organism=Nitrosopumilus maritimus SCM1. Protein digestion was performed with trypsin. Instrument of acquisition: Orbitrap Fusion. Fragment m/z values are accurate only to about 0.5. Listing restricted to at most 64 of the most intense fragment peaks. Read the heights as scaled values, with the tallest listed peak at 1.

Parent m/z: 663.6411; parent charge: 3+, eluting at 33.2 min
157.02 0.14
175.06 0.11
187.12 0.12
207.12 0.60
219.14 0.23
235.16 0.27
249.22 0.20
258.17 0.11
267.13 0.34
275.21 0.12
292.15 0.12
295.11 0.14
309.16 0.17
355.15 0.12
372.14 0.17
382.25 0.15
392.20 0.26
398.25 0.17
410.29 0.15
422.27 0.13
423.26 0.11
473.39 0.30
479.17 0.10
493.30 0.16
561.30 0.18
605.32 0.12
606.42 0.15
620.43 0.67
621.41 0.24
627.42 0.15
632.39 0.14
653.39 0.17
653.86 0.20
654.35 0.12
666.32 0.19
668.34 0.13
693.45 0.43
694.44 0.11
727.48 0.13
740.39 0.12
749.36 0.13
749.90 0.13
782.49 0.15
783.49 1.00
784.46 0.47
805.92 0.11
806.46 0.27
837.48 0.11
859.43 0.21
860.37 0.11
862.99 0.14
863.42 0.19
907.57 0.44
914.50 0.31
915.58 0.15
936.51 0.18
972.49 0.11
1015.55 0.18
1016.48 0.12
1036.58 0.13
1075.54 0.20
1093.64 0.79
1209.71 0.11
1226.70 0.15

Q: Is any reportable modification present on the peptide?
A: None to report.

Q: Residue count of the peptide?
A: Residue count: 16.

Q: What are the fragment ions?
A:
ion	m/z
y1	175.06
a2	267.13
b2	295.11
y4	473.39
y5	620.43
y5 isotope	621.41
b5	666.32
b12-18(2+)	749.90
y6	783.49
y6 isotope	784.46
b14-18(2+)	863.42
y7	914.50
y7 isotope	915.58
y8	1015.55
y8 isotope	1016.48
b9	1075.54
y10	1226.70

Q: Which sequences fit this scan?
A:
- YMQENPPNTMYFNLAR (99%)

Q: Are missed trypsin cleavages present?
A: Zero.

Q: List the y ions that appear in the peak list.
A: y1, y4, y5, y6, y7, y8 and y10.

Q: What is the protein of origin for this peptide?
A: Serine--pyruvate transaminase (Nmar_1731, A9A2V0), residues 210 to 225.

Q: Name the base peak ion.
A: What appears at m/z 783.49 is y6, namely the last 6 residues (YFNLAR), charge 1+.